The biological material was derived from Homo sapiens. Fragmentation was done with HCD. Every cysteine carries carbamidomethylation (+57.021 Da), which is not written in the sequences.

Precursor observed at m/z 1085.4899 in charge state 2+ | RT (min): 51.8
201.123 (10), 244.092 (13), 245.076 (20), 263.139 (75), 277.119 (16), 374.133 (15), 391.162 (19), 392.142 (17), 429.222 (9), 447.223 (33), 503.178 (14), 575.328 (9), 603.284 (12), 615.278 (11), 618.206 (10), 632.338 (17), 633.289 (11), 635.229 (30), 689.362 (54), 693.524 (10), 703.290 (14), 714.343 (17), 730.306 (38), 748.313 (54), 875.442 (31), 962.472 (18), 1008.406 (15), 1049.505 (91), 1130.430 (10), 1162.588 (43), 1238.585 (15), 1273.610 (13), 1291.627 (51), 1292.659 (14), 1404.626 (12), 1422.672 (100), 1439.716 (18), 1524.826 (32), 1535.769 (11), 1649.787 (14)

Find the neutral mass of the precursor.
M = (m/z − 1.00728) × 2 = 2168.965 Da.

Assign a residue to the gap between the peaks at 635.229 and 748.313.
The peaks are 113.084 apart, matching leucine or isoleucine (L/I) with residue mass 113.084.

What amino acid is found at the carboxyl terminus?
Residue: phenylalanine (F).

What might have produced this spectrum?
1. EDFENIMEISSWGGKPSPF (99%)

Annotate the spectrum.
1422.672: y13
1049.505: y10
263.139: y2
689.362: y7
748.313: b6
1291.627: y12
1162.588: y11
730.306: b6-H2O
447.223: y4
875.442: y8
635.229: b5
245.076: b2
391.162: internal FEN
962.472: y9
392.142: b3
632.338: y6
277.119: internal FE
1008.406: b8
374.133: b3-H2O
1649.787: y15
503.178: b4-H2O
1273.610: y12-H2O
244.092: internal EN
1535.769: y14
618.206: b5-NH3
201.123: internal IS
429.222: internal WGGK